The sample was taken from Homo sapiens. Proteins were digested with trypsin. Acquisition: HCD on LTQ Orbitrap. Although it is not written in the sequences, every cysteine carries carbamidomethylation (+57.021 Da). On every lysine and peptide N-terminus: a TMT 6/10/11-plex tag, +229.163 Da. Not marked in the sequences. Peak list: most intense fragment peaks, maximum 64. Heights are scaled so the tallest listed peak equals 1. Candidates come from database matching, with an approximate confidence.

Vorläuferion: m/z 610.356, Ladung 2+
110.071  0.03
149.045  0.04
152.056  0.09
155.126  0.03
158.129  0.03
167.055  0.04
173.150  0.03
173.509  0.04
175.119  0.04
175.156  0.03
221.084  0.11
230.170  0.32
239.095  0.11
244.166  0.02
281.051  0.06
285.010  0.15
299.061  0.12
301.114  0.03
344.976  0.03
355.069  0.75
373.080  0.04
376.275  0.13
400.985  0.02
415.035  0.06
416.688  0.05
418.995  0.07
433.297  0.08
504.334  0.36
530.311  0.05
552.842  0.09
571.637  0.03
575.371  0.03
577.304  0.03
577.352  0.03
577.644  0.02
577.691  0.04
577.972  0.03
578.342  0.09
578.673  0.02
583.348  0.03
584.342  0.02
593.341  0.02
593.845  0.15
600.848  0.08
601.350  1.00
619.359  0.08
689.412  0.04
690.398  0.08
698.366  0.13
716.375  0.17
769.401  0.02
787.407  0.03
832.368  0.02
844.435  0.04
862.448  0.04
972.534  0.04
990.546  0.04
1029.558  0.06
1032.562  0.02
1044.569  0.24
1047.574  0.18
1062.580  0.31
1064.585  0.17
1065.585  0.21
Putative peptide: ATAQDAGK (medium) / ATQADAGK (very low)
Measured neutral mass: 1218.697 Da
Explained peaks for the first candidate: 230.170 is whole tag, 376.275 is y1, 433.297 is y2, 504.334 is y3, 601.350 is b4, 619.359 is y4, 698.366 is b5-H2O, 716.375 is b5, 769.401 is b6-H2O, 787.407 is b6, 844.435 is b7